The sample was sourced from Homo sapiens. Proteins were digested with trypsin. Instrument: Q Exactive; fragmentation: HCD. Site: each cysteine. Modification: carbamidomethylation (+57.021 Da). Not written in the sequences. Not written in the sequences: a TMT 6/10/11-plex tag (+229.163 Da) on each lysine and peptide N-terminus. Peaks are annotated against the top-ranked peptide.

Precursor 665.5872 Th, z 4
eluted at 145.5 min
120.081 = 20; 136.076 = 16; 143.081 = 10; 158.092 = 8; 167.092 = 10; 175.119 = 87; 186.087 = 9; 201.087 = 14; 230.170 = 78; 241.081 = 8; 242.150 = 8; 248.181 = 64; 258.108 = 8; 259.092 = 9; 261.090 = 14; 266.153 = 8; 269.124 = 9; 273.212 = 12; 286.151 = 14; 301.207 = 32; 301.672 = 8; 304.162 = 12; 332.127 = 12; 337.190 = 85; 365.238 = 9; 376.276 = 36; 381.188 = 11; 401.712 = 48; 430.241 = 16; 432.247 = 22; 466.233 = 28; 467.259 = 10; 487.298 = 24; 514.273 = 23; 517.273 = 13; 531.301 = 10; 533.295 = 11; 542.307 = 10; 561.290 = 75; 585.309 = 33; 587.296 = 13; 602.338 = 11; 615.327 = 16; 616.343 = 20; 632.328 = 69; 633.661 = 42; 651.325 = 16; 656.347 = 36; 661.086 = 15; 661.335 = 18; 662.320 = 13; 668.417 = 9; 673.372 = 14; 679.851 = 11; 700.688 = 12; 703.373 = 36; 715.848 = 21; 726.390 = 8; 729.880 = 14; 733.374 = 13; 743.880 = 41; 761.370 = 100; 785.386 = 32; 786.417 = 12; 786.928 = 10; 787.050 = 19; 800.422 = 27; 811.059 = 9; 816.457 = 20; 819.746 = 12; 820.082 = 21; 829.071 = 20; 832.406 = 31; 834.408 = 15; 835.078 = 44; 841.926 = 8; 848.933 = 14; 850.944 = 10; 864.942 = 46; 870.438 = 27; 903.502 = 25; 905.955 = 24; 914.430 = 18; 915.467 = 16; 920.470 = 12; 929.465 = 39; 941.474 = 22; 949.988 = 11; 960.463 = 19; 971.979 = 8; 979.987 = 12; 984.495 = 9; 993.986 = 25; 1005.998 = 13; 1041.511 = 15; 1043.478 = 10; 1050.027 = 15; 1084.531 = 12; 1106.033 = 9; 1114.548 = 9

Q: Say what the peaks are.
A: int(AA) (143.081); y1-NH3 (158.092); y1 (175.119); int(EA) (201.087); whole tag (230.170); int(EE-H2O) (241.081); int(QL) (242.150); int(EQ) (258.108); int(EE) (259.092); int(ME) (261.090); y4^2+ (266.153); a1 (273.212); y2-H2O (286.151); b1 (301.207); y5^2+ (301.672); y2 (304.162); int(MEA) (332.127); y6^2+ (337.190); y7^2+ (401.712); b2 (432.247); y8^2+ (466.233); y4-NH3 (514.273); y4 (531.301); a3 (533.295); b3 (561.290); y5-NH3 (585.309); y10^2+ (587.296); y5 (602.338); b10^2+ (615.327); b4 (632.328); y17^3+ (633.661); y11^2+ (651.325); y6-NH3 (656.347); prec-H2O^4+ (661.086); prec-NH3^4+ (661.335); y6 (673.372); b11^2+ (679.851); y12^2+ (715.848); a5 (733.374); b12^2+ (743.880); b5 (761.370); y7-NH3 (785.386); y21^3+ (787.050); b13^2+ (800.422); b21^3+ (829.071); b6 (832.406); y14-NH3^2+ (841.926); b14^2+ (864.942); y15-NH3^2+ (870.438); y16-NH3^2+ (905.955); y8-NH3 (914.430); b15^2+ (929.465); y17-NH3^2+ (941.474); y17^2+ (949.988); b8 (960.463); b16^2+ (993.986); y18-NH3^2+ (1005.998); y19-NH3^2+ (1041.511); y9-NH3 (1043.478); y19^2+ (1050.027); y20-NH3^2+ (1106.033); y20^2+ (1114.548)

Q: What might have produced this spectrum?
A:
1. AMEAEAAGLREQLEEEAAARER	near certain

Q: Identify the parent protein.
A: Myosin-14 (MYH14, Q7Z406), residues 1357 to 1378.

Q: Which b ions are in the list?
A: b1, b2, b3, b4, b5, b6, b8, b10, b11, b12, b13, b14, b15, b16 and b21.

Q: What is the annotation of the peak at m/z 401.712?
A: For m/z 401.712, the assignment is y7^2+: the last 7 residues (EAAARER), charge 2+.

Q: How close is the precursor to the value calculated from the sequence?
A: The error is -1.4 ppm, given a calculated m/z of 665.5881.